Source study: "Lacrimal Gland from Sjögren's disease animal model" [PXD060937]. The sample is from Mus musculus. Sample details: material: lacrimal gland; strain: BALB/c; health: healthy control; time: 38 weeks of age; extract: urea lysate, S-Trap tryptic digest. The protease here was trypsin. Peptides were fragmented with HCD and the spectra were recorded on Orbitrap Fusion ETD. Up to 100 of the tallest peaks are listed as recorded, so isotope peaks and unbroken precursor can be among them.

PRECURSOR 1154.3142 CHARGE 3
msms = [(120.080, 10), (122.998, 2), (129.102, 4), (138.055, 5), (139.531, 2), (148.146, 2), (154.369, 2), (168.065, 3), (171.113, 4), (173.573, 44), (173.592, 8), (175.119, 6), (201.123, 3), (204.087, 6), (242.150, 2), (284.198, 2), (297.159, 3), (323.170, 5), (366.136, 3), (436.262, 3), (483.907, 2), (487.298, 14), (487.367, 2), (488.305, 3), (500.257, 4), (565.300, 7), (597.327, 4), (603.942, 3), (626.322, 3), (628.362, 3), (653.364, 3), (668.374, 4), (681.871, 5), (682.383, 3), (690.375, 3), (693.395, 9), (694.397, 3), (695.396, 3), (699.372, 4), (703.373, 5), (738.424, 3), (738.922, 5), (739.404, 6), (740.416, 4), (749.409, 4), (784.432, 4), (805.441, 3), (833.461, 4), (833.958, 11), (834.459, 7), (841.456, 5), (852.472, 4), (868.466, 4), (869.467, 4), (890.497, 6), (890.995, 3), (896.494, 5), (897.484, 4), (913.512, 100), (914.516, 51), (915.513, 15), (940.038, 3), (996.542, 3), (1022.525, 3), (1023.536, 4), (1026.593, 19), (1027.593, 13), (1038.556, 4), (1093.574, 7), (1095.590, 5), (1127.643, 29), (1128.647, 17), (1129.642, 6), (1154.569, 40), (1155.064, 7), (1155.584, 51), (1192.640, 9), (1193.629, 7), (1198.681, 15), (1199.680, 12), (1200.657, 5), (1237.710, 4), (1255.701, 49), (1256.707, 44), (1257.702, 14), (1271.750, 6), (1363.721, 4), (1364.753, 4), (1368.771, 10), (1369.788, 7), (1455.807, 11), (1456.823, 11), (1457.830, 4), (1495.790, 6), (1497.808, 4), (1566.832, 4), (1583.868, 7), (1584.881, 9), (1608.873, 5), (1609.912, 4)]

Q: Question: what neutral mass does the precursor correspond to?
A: M = (m/z − 1.00728) × 3 = 3459.921 Da.

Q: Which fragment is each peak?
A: 120.080 F immonium, 129.102 a2, 171.113 int AV, 175.119 y1, 201.123 int SL, 242.150 int QL, 284.198 int AVI, 323.170 int PPQ, 487.298 y4, 488.305 y4 isotope, 565.300 int PPQLE, 626.322 b6, 628.362 y12++, 693.395 int PPQLEK, 694.397 int PPQLEK isotope, 703.373 y6, 739.404 b7, 833.461 b16++, 868.466 b8, 869.467 b8 isotope, 896.494 y8-NH3, 913.512 y8, 914.516 y8 isotope, 915.513 y8 2nd isotope, 996.542 b9, 1026.593 y9, 1027.593 y9 isotope, 1038.556 b20-NH3++, 1127.643 y10, 1128.647 y10 isotope, 1129.642 y10 2nd isotope, 1198.681 y11, 1199.680 y11 isotope, 1237.710 y12-H2O, 1255.701 y12, 1256.707 y12 isotope, 1257.702 y12 2nd isotope, 1368.771 y13, 1455.807 y14, 1456.823 y14 isotope, 1457.830 y14 2nd isotope, 1495.790 b14, 1566.832 y15-NH3, 1583.868 y15, 1584.881 y15 isotope, 1608.873 b15

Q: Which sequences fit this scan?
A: GVFPPQLEKPTMAVIGLVQSLGATIPITDLQAR, 99%

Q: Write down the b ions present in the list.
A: b6, b7, b8, b9, b14, b15 and b16.